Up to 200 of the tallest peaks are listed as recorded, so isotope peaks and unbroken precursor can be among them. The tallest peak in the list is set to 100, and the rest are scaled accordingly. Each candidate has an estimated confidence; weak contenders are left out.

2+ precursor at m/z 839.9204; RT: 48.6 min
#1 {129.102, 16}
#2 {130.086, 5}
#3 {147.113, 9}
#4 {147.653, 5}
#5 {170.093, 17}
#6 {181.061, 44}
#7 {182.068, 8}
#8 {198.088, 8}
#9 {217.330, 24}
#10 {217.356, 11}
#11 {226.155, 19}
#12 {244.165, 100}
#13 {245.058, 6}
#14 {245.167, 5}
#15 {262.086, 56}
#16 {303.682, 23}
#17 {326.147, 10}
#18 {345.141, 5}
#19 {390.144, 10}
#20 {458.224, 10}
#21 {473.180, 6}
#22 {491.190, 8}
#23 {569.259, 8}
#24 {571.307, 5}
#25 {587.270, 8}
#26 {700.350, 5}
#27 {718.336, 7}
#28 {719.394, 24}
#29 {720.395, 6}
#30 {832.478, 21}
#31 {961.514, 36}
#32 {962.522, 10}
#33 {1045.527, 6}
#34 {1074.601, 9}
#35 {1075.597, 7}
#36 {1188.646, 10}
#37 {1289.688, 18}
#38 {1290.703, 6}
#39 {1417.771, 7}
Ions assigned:
- y1-H2O, 129.102
- y1-NH3, 130.086
- y1, 147.113
- b2-CH4SO, 198.088
- y2-H2O, 226.155
- y2, 244.165
- b2-NH3, 245.058
- y2 iso1, 245.167
- b2, 262.086
- b3-CH4SO, 326.147
- b3, 390.144
- int(TNIE), 458.224
- b4-H2O, 473.180
- b4, 491.190
- y7, 719.394
- y7 iso1, 720.395
- y8, 832.478
- y9, 961.514
- y9 iso1, 962.522
- y10, 1074.601
- y10 iso1, 1075.597
- y11, 1188.646
- y12, 1289.688
Ranking:
1. NM[Oxidation]QTNIEISSSTIPK 99%
Theoretical neutral mass: 1677.8244 Da
Precursor mass error: +1.1 ppm
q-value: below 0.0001

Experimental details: The sample comes from Streptococcus mutans serotype C. The protease used was trypsin. The measurements were made on Q Exactive HF.